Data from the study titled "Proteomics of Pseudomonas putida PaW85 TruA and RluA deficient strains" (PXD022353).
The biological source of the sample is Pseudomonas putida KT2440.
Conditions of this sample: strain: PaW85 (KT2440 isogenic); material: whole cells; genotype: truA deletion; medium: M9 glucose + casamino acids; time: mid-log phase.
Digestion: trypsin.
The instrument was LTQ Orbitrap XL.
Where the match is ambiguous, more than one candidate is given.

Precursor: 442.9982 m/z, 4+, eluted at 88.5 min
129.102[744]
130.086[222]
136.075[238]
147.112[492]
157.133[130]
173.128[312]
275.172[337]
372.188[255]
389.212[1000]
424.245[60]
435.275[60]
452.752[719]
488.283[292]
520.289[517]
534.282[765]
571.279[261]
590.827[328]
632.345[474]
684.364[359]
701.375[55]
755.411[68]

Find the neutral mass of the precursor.
The calculation (m/z − 1.00728) × 4 returns 1767.964 Da.

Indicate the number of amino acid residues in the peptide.
It has 17 residues.

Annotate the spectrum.
147.112: y1
275.172: y3
389.212: y4
488.283: y5
424.245: b8^2
452.752: b9^2
534.282: b10^2
590.827: b11^2
129.102: y1-H2O
130.086: y1-NH3
372.188: y4-NH3
684.364: y13-H2O^2
632.345: b12-H2O^2
136.075: immonium Y

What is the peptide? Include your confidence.
1. KPTGINVHGYLTVNGAK, very likely, 90%

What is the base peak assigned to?
That peak, m/z 389.212, is y4: the last 4 residues (NGAK), charge 1+.

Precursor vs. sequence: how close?
Calculation gives m/z 442.9981, hence an error of +0.3 ppm.

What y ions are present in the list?
y1, y3, y4 and y5.

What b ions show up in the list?
b8, b9, b10 and b11.